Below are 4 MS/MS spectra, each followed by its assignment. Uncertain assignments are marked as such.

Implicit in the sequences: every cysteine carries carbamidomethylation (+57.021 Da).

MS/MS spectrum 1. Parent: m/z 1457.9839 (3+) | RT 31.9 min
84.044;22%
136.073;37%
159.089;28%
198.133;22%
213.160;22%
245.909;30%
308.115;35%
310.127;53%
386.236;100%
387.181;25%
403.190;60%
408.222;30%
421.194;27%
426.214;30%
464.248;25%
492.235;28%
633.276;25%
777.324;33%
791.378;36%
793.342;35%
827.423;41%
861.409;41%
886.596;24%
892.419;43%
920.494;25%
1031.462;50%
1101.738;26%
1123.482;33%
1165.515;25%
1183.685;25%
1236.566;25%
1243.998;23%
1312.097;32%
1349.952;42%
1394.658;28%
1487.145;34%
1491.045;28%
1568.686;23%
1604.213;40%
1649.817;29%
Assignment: GYSLADWVCLAYYTSGFNTAAVDHEADGSTNN(deam)GIFQVNSR
Reliability: uncertain, 50%
Other contenders: GYSLADWVCLAYYTSGFNTAAVDHEADGSTN(deam)NGIFQVNSR - outside chance, 10%
Measured neutral mass: 4370.930 Da
Assigned peaks for the first candidate: 84.044 imm. E-H2O, 136.073 imm. Y, 159.089 imm. W, 403.190 b4-H2O, 464.248 a5, 492.235 b5, 793.342 b7, 892.419 b8, 920.494 y8, 1165.515 b10, 1236.566 b11, 1394.658 y13, 1487.145 y28 2+, 1568.686 y29 2+, 1604.213 y30 2+

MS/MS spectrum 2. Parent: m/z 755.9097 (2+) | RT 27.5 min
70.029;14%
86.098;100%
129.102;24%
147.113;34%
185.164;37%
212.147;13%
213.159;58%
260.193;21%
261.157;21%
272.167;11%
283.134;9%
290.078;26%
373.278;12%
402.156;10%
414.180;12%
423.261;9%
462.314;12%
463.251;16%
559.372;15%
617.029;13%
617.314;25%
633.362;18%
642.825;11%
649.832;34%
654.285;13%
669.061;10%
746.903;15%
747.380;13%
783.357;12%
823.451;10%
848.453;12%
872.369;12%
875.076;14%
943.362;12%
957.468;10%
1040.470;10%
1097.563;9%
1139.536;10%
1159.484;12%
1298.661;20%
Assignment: LVLDLSCEVSLLK with a sodium ion in place of a proton (+21.982 Da) (unlocalised)
Reliability: probable, 90%
Protein's organism: Equus caballus
Measured neutral mass: 1509.805 Da
Assigned peaks: 86.098 imm. L/I, 129.102 y1-H2O, 147.113 y1, 185.164 a2, 213.159 b2, 260.193 y2, 290.078 internal CE, 373.278 y3, 463.251 b4, 559.372 y5, 649.832 y11 2+, 746.903 precursor-H2O 2+, 848.453 y7, 1298.661 y11

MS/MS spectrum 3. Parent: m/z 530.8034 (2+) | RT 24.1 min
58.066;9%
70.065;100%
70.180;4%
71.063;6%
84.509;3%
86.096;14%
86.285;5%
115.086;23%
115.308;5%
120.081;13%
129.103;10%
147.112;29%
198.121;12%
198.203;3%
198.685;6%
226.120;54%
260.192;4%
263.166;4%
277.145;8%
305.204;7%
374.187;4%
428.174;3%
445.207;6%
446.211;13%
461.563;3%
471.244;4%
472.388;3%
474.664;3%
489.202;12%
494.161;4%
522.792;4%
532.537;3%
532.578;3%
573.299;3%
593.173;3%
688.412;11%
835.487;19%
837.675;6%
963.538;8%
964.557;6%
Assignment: PQFVTEVIK
Reliability: secure, 99%
Modifications: none
Theoretical neutral mass: 1059.5964 Da
Explained intensity: 61%
Protein's organism: Equus caballus
Measured neutral mass: 1059.592 Da
Cleavage: one end was not made by the enzyme
Assigned peaks: 70.065 imm. P, 86.096 imm. L/I, 120.081 imm. F, 147.112 y1, 198.121 a2, 226.120 b2, 260.192 y2, 573.299 b5, 688.412 y6, 835.487 y7, 963.538 y8

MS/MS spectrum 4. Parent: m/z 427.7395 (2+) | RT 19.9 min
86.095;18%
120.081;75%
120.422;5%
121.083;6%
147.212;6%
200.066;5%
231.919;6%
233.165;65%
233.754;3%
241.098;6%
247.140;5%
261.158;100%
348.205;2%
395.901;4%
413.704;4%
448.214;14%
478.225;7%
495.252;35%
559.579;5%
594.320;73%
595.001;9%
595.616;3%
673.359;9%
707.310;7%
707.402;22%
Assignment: no reliable match
Measured neutral mass: 853.464 Da

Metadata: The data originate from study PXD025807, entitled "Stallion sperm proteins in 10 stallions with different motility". Derived from Equus caballus. Peptides were produced with trypsin as the protease. Fragmentation was carried out by CID.